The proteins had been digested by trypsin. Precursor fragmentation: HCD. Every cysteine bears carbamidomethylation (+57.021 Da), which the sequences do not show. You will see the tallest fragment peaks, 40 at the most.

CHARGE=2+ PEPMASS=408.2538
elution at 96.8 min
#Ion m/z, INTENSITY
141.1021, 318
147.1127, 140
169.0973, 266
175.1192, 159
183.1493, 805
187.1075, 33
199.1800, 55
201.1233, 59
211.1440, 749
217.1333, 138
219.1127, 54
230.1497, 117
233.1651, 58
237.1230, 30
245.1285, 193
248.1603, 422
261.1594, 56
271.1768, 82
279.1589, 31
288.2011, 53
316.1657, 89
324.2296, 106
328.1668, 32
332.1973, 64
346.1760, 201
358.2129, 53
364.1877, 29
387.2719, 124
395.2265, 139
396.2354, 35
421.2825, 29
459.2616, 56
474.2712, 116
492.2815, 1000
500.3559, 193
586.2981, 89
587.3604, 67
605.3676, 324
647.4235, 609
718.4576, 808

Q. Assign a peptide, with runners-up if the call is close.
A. {"PLIPFTK": 0.99}

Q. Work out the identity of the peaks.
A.
y(4): 492.28
y(6): 718.46
a(2): 183.15
b(2): 211.14
y(2): 248.16
y(5): 605.37
int PFT: 346.18
int PF: 245.13
y(1): 147.11
y(3): 395.23
int PF-CO: 217.13
y(2)-H2O: 230.15
y(4)-H2O: 474.27
b(3): 324.23
y(5)-H2O: 587.36
int IPFT: 459.26
int IPF: 358.21
int PFT-H2O: 328.17
b(4): 421.28

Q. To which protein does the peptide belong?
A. DOMON-like domain-containing protein (Bd2499, Q6MKA7, Bdellovibrio bacteriovorus), residues 3 to 9.

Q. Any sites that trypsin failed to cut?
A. Missed sites: 0.